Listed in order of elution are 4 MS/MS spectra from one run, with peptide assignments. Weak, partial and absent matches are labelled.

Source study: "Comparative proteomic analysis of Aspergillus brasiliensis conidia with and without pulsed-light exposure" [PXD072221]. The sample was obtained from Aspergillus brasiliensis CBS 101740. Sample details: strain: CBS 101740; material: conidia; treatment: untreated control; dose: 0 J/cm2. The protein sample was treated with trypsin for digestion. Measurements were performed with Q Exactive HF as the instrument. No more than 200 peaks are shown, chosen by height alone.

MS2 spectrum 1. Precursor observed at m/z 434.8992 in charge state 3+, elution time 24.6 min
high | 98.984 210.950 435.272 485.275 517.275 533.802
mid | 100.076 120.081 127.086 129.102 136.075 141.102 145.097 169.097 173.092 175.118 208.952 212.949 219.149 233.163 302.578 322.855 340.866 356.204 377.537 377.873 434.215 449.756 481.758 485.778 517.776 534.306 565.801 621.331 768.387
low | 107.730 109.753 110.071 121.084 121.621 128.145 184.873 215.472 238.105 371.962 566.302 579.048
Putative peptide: ATPAELEM(+15.99)IRR
Certainty: fairly confident, 90%
Other candidates: none
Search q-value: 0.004
Precursor neutral mass: 1301.676 Da
Labelled peaks: y1 175.12 | y7^2 481.76 | y8^2 517.28 | y9^2 565.80 | y9^3 377.54 | b2 173.09 | y7-64^2 449.76 | y8-64^2 485.28 | y9-64^2 533.80 | a2 145.10 | y9^3+i 377.87 | y8-64^2+i 485.78 | y8^2+i 517.78 | y9-64^2+i 534.31 | y9^2+i 566.30

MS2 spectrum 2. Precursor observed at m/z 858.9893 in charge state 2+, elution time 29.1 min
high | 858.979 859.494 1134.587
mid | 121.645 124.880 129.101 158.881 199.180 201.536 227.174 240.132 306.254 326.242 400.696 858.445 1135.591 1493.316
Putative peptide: IIVEKPFGKDLQSSR
Certainty: tentative, 60%
Other candidates: none
Precursor neutral mass: 1715.964 Da
Labelled peaks: y10 1134.59 | b2 227.17 | b3 326.24 | a2 199.18 | y10+i 1135.59

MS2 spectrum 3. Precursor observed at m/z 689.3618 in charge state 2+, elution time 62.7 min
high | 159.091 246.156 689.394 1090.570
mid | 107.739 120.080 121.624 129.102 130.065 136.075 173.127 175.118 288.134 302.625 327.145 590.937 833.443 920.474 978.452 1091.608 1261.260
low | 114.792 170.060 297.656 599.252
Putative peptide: WTGISPLYVDAR
Certainty: fairly confident, 90%
Other candidates: none
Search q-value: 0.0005
Precursor neutral mass: 1376.709 Da
Labelled peaks: y1 175.12 | y2 246.16 | y7 833.44 | y8 920.47 | y10 1090.57 | b2 288.13 | b3-18 327.15 | imm. Y 136.08 | imm. W 159.09

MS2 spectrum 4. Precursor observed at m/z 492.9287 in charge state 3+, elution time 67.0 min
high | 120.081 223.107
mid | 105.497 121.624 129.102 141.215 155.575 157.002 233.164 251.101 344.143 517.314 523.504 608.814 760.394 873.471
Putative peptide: FLDDILQDVRDK
Certainty: fairly confident, 90%
Other candidates: none
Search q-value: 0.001
Precursor neutral mass: 1475.764 Da
Labelled peaks: y4 517.31 | y6 760.39 | y7 873.47 | y10^2 608.81 | y1-18 129.10 | a2 233.16 | internal LDD 344.14 | imm. F 120.08